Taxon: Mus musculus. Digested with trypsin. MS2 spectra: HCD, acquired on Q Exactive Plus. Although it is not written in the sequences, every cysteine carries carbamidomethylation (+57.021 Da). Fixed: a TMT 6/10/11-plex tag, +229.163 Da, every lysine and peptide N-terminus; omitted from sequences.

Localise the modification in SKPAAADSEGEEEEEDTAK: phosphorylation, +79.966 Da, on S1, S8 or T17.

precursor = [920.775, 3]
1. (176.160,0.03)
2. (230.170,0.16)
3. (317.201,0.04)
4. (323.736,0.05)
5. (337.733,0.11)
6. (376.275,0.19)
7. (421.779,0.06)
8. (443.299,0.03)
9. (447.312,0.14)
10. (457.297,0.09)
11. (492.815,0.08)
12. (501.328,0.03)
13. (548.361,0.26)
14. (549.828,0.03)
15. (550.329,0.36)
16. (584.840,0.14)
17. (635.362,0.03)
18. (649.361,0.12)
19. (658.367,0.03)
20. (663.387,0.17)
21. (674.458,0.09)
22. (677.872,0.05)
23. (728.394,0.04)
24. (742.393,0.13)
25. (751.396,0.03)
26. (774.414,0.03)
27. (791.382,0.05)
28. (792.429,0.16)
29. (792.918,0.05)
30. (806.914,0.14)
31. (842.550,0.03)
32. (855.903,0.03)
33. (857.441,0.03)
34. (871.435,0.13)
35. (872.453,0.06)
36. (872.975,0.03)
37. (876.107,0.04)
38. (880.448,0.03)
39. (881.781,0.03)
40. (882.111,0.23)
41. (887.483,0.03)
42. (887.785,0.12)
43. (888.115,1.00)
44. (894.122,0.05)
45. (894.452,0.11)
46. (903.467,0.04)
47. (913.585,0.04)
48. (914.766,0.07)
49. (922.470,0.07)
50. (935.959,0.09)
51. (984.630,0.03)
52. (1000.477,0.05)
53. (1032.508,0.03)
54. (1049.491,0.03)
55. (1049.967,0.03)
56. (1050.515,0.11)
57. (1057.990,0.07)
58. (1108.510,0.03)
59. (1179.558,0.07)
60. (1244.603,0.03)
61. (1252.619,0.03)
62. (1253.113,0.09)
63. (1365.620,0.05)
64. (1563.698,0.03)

What is seen for b2++ at 337.733, b5++ at 457.297 and b7++ at 550.329 fits S8 and does not fit S1. The ions y3+ at 548.361, y4+ at 663.387 and y5+ at 792.429 fit S8 and not T17. The modified site is S8, giving SKPAAADS(+79.97)EGEEEEEDTAK.

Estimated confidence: 99%
Ions assigned: 376.275 y1+; 447.312 y2+; 548.361 y3+; 663.387 y4+; 792.429 y5+; 1050.515 y7+; 1179.558 y8+; 1365.620 y10+; 317.201 b1+; 674.458 b2+; 337.733 b2++; 842.550 b4+; 421.779 b4++; 913.585 b5+; 457.297 b5++; 984.630 b6+; 492.815 b6++; 550.329 b7++; 791.382 b11++; 855.903 b12++; 774.414 y5-H2O+; 903.467 y6-H2O+; 1032.508 y7-H2O+; 1563.698 y12-H3PO4+; 584.840 b8-H3PO4++; 649.361 b9-H3PO4++; 677.872 b10-H3PO4++; 742.393 b11-H3PO4++; 806.914 b12-H3PO4++; 871.435 b13-H3PO4++; 935.959 b14-H3PO4++; 1000.477 b15-H3PO4++; 1057.990 b16-H3PO4++; 1108.510 b17-H3PO4++; 888.115 precursor-H3PO4+++; 914.766 precursor-H2O+++; 230.170 cleaved tag